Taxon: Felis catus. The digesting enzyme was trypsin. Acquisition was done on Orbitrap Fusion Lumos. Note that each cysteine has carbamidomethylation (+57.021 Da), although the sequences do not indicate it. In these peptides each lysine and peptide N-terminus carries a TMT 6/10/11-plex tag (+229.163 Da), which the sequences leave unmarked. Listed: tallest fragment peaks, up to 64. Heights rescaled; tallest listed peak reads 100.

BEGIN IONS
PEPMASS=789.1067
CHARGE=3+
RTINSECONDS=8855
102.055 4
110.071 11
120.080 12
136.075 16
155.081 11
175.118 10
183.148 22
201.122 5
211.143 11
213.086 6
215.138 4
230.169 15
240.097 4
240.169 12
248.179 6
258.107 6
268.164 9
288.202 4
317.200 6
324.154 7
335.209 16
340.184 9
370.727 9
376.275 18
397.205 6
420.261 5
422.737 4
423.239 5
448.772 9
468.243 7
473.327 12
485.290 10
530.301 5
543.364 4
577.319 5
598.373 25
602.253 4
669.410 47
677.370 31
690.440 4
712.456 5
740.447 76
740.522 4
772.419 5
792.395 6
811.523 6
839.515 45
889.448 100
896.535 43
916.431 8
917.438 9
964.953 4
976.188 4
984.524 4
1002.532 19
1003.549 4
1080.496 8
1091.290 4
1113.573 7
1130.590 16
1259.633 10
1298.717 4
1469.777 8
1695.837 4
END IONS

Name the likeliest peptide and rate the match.
SPALAAVGPIEQLPDFNQIR
How sure: confident, 99%

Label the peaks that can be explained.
[(102.055, "imm. E"), (120.080, "imm. F"), (155.081, "internal GP"), (175.118, "y1"), (183.148, "internal PI-CO"), (211.143, "internal PI"), (213.086, "internal PD"), (230.169, "intact tag"), (240.097, "internal EQ-H2O"), (258.107, "internal EQ"), (268.164, "internal GPI"), (288.202, "y2"), (317.200, "b1"), (340.184, "internal PIE"), (397.205, "internal GPIE"), (468.243, "internal PIEQ"), (485.290, "b3"), (530.301, "y4"), (598.373, "b4"), (602.253, "internal PDFNQ"), (669.410, "b5"), (677.370, "y5"), (712.456, "a6"), (740.447, "b6"), (792.395, "y6"), (811.523, "a7"), (839.515, "b7"), (889.448, "y7"), (896.535, "b8"), (984.524, "y8-H2O"), (1002.532, "y8"), (1113.573, "y9-NH3"), (1130.590, "y9"), (1259.633, "y10"), (1469.777, "y12")]

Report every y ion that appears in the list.
y1, y2, y4, y5, y6, y7, y8, y9, y10 and y12.

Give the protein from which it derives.
Mitochondrial-processing peptidase subunit beta (PMPCB, A0ABI7XW46), residues 462 to 481.